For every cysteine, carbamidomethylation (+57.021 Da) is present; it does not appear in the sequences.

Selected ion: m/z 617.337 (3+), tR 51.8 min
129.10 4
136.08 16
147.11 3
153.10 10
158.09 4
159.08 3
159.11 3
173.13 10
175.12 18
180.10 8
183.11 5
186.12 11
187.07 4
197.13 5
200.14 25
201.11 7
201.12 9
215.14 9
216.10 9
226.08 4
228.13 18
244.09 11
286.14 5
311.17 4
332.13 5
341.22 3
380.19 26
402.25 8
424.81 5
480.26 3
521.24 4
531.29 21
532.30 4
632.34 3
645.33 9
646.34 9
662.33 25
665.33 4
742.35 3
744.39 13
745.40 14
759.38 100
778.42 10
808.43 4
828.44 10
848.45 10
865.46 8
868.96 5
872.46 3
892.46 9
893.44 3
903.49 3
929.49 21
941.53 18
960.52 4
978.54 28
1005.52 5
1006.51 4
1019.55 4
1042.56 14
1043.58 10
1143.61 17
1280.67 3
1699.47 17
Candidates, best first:
#1 ISQVAAHTLGIPMEQVR	very strong, 99%
Modifications: none; Molecular formula: C80H136N24O24S; Intensity explained: 60%; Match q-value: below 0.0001; Observed mass: 1848.989 Da; Residues the ladder does not order: Q3-A6, Q15-V16
Peak labels:
175.12: y1
402.25: y3
531.29: y4
662.33: y5
759.38: y6
380.19: y6^2
872.46: y7
929.49: y8
1042.56: y9
1143.61: y10
1280.67: y11
868.96: y16^2
201.12: b2
808.43: b8
978.54: b10
158.09: y1-NH3
742.35: y6-NH3
632.34: y11-NH3^2
183.11: b2-H2O
311.17: b3-H2O
903.49: b9-H2O
960.52: b10-H2O
173.13: a2
197.13: internal TL-H2O
200.14: internal QV-CO
215.14: internal TL
216.10: internal SQ
228.13: internal QV

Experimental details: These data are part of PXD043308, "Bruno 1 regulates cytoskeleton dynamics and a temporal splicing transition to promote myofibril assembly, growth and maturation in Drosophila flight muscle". Organism(s): Drosophila melanogaster. Sample details: material: flight muscle. enzyme=trypsin. Tandem mass spectra were obtained on Q Exactive HF by means of HCD fragmentation.